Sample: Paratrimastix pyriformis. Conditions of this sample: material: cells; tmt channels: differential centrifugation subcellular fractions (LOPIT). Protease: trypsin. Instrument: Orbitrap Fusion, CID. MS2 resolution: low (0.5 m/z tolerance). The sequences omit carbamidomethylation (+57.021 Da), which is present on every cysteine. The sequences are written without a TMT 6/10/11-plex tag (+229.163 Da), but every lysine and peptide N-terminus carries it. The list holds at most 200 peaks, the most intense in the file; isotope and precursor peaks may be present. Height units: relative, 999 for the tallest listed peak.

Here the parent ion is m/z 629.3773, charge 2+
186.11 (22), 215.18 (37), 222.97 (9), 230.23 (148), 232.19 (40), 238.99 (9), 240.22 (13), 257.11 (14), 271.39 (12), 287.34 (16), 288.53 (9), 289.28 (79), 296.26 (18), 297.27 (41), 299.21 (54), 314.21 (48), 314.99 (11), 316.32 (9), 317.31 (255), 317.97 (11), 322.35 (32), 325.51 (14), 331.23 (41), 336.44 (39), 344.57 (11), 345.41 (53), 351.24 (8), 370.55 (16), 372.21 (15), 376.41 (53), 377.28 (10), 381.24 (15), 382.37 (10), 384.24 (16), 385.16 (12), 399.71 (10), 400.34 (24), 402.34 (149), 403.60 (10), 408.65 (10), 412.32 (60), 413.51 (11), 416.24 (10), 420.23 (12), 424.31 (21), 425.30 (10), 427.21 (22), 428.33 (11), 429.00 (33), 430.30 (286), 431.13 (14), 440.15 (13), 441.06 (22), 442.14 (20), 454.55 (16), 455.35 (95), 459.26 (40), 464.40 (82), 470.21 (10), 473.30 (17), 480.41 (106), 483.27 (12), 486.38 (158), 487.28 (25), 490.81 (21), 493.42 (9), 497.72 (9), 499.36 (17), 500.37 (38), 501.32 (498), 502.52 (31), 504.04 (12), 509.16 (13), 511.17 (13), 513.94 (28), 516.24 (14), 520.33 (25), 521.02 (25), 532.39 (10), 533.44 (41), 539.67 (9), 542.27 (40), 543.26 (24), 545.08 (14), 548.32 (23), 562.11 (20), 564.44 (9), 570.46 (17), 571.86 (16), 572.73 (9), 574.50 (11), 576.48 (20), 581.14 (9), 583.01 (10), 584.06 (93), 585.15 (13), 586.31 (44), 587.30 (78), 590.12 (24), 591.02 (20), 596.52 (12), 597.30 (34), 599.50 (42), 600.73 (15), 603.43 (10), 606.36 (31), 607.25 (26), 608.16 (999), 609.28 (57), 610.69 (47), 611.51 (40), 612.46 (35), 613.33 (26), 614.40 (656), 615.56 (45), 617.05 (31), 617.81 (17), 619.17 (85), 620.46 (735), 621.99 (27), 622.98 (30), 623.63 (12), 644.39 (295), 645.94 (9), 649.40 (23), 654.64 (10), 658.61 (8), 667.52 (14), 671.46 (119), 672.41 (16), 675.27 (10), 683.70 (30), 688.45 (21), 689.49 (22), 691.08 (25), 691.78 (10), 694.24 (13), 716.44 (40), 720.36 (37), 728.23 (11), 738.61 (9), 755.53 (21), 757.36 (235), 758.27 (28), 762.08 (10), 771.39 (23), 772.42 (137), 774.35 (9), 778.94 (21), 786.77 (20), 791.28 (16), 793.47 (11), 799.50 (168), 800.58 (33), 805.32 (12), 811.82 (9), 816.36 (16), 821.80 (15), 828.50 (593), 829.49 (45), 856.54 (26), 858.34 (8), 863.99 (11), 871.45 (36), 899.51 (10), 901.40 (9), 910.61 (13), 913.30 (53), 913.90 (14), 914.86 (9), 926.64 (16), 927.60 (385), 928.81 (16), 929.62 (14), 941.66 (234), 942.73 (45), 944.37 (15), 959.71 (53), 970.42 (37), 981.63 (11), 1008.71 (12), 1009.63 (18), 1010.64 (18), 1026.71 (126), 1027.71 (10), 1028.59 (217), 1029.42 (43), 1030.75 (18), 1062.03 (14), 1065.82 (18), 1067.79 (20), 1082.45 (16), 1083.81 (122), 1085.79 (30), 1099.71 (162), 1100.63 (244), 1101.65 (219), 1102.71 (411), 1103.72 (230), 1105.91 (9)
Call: SIALGQQVGR
Confidence: 0.99
Theoretical neutral mass: 1256.7404 Da; Intensity explained: 46%; Bonds covered: 9 of 9; Source protein: Long-chain primary alcohol dehydrogenase AdhA (PAPYR_3614, A0ABQ8UM26); Protein positions: 239-248; Species: Paratrimastix pyriformis; Peptide ends: one end was not made by the enzyme; Residues whose order the peaks leave open: none
Assignments: 215.18: y(2)-NH3, 232.19: y(2), 289.28: a(1), 317.31: b(1), 331.23: y(3), 402.34: a(2), 412.32: b(2)-H2O, 413.51: b(2)-H2O 13C, 430.30: b(2), 431.13: b(2) 13C, 459.26: y(4), 501.32: b(3), 587.30: y(5), 614.40: b(4), 615.56: b(4) 13C, 620.46: p-H2O 2+, 644.39: y(6), 671.46: b(5), 672.41: b(5) 13C, 757.36: y(7), 758.27: y(7) 13C, 799.50: b(6), 800.58: b(6) 13C, 828.50: y(8), 829.49: y(8) 13C, 927.60: b(7), 941.66: y(9), 942.73: y(9) 13C, 1026.71: b(8), 1027.71: b(8) 13C, 1083.81: b(9)